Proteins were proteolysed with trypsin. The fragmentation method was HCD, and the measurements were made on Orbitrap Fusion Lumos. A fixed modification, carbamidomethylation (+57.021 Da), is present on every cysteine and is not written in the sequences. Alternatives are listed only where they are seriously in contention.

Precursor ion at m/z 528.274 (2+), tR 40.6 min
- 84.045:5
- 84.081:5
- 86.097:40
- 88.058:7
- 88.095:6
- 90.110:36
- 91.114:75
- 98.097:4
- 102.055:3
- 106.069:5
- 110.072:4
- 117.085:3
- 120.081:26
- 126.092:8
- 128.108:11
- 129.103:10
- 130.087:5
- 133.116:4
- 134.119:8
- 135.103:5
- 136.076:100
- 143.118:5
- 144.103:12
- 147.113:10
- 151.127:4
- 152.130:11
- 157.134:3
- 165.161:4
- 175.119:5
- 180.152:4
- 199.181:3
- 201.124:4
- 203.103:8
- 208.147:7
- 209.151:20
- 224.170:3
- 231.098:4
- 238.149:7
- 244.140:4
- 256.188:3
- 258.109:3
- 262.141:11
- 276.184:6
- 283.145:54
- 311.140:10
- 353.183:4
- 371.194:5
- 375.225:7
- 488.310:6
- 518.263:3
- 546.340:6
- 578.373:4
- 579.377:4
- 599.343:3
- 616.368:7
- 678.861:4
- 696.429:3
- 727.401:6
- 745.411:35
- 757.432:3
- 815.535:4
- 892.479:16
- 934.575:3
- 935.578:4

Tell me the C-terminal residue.
K, lysine.

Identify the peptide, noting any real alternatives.
YFEQLIDK (secure, 99%)

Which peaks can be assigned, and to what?
84.045 immonium E-18 | 84.081 immonium K-17 | 86.097 immonium L/I | 102.055 immonium E | 120.081 immonium F | 129.103 y1-18 | 130.087 y1-17 | 136.076 immonium Y | 147.113 y1 | 258.109 internal-EQ | 262.141 y2 | 283.145 a2 | 311.140 b2 | 353.183 internal-EQL-18 | 371.194 internal-EQL | 375.225 y3 | 488.310 y4 | 518.263 internal-FEQL | 599.343 y5-17 | 616.368 y5 | 727.401 y6-18 | 745.411 y6 | 892.479 y7